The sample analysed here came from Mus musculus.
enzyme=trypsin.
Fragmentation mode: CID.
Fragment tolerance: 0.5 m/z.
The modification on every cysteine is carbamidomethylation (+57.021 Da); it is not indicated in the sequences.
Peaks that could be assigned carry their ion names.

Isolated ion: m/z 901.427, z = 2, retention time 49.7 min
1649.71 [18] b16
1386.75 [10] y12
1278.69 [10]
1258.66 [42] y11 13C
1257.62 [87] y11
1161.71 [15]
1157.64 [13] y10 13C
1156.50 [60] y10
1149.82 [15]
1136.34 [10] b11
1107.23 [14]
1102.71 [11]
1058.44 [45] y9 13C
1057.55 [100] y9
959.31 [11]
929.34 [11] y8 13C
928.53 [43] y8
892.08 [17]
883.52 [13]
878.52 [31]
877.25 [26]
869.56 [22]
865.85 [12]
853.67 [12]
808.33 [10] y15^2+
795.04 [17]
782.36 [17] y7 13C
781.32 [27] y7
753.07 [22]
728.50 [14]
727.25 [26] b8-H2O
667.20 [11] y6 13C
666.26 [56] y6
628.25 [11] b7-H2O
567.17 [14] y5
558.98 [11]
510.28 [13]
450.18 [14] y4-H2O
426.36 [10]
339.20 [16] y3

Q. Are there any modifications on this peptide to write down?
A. Modified: yes (a heavy SILAC label on K17).

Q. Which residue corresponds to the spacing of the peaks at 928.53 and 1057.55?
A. Observed difference: 129.02. Matching residue: glutamate (E). Residue mass: 129.04.

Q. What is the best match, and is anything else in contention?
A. SVGDGETVEFDVVEGEK[Label:13C(6)] (very strong)

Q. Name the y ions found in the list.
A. y3, y5, y6, y7, y8, y9, y10, y11, y12 and y15.

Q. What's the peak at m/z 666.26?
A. The ion y6 gives the peak at m/z 666.26; it corresponds to the last 6 residues (VVEGEK), charge 1+.